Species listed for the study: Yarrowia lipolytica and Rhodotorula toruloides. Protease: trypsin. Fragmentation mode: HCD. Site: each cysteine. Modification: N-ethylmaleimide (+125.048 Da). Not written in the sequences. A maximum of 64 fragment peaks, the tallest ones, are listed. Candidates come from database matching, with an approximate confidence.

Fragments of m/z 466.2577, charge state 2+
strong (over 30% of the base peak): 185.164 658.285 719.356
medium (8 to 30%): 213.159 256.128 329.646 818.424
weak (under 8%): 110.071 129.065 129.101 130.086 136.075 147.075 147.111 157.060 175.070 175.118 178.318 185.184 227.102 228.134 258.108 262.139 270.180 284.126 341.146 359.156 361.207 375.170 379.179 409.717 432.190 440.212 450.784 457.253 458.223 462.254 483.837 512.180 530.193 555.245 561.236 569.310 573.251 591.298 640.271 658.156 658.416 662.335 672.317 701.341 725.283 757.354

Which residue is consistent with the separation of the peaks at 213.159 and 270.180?
The gap amounts to 57.021; the matching residue is glycine (G) at residue mass 57.021.

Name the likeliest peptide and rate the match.
IVGAETVDK (0.99)

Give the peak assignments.
  147.111 y1
  262.139 y2
  361.207 y3
  462.254 y4
  591.298 y5
  662.335 y6
  719.356 y7
  818.424 y8
  409.717 y8^2
  213.159 b2
  270.180 b3
  129.101 y1-18
  130.086 y1-17
  701.341 y7-18
  185.164 a2
  457.253 prec-18^2
  129.065 GA internal
  228.134 VGA internal
  258.108 GAE internal
  359.156 GAET internal
Probable second peptide in the scan: SSVPEGCK (2+), giving b2 175.070, y2 375.170, y3 432.190, y4 561.236, y5 658.285, y6 757.354